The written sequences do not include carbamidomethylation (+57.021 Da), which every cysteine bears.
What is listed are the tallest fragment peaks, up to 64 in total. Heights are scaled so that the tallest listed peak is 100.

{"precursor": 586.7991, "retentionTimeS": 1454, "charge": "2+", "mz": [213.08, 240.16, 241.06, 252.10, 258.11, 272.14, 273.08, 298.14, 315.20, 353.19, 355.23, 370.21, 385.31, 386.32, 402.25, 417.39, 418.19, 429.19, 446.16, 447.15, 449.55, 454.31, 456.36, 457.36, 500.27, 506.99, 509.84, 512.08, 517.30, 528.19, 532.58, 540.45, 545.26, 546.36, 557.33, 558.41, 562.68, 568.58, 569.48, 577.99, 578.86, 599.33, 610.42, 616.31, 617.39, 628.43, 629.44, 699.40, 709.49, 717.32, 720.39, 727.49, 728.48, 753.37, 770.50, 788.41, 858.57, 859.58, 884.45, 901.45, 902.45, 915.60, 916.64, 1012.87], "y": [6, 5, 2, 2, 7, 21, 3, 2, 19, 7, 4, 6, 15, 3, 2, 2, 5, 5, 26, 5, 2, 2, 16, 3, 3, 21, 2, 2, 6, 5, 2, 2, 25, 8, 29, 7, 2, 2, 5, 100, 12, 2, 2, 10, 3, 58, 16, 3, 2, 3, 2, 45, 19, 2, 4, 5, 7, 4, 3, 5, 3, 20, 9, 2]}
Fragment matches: 240.16 b_2-H2O, 258.11 b_2, 272.14 y_2, 315.20 b_3, 385.31 y_3, 386.32 y_3 iso1, 418.19 a_4, 446.16 b_4, 447.15 b_4 iso1, 456.36 y_4, 457.36 y_4 iso1, 506.99 y_10++, 517.30 a_5, 545.26 b_5, 546.36 b_5 iso1, 557.33 y_5, 558.41 y_5 iso1, 577.99 parent-H2O++, 610.42 y_6-H2O, 616.31 b_6, 617.39 b_6 iso1, 628.43 y_6, 629.44 y_6 iso1, 699.40 b_7-H2O, 709.49 y_7-H2O, 717.32 b_7, 727.49 y_7, 728.48 y_7 iso1, 770.50 b_8-H2O, 788.41 b_8, 858.57 y_8, 859.58 y_8 iso1, 901.45 b_9, 902.45 b_9 iso1, 915.60 y_9, 916.64 y_9 iso1
Assignment: CPGMVATALPR - 0.99
Elemental formula: C49H85N15O14S2
Calculated mass: 1171.5842 Da
Mass error: -0.5 ppm
Bonds covered: 9 of 10
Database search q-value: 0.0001
Protein's organism: Trypanosoma brucei
Neutral mass: 1171.584 Da
Residues whose order the peaks leave open: P10-R11

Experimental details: The origin of the sample is Trypanosoma brucei brucei TREU927. Experimental condition: strain: TREU927; material: affinity-purified mitoribosomal small subunit assembly intermediate. Digestion of the proteins employed trypsin. Instrument used: LTQ Orbitrap Elite. MS2 resolution: low (0.5 m/z tolerance).